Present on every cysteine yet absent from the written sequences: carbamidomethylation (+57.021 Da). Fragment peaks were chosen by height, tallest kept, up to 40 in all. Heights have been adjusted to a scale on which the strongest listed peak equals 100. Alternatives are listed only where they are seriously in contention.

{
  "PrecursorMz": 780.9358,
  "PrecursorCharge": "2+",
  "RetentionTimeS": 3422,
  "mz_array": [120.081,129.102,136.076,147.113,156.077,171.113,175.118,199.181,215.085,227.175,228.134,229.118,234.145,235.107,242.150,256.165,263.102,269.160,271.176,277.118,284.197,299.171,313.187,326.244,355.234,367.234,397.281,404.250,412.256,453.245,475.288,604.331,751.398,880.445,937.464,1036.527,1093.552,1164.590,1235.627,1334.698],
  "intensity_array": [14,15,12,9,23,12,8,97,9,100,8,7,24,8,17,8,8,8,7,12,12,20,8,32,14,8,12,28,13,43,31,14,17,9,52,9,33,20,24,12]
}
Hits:
#1 LIVAAGVGEFEAGISK, probability 99%
Mods: none | Monoisotopic mass: 1559.8559 Da | Error: +0.7 ppm | Matched intensity: 79% | Backbone bonds with an ion: 13 of 15
Assignments: 227.175 (b2), 199.181 (a2), 937.464 (y9), 1093.552 (y11), 326.244 (b3), 475.288 (y5), 404.250 (y4), 234.145 (y2), 1235.627 (y13), 1164.590 (y12), 299.171 (int(VAAG)), 242.150 (int(VAA)), 751.398 (y7), 129.102 (y1-H2O), 355.234 (int(IVAA)), 604.331 (y6), 120.081 (imm. F), 1334.698 (y14), 277.118 (int(EF)), 397.281 (b4), 171.113 (int(VA)), 284.197 (int(IVA)), 1036.527 (y10), 880.445 (y8), 147.113 (y1), 228.134 (int(AGV))

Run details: The sample was sourced from Homo sapiens. Fragmentation technique: HCD.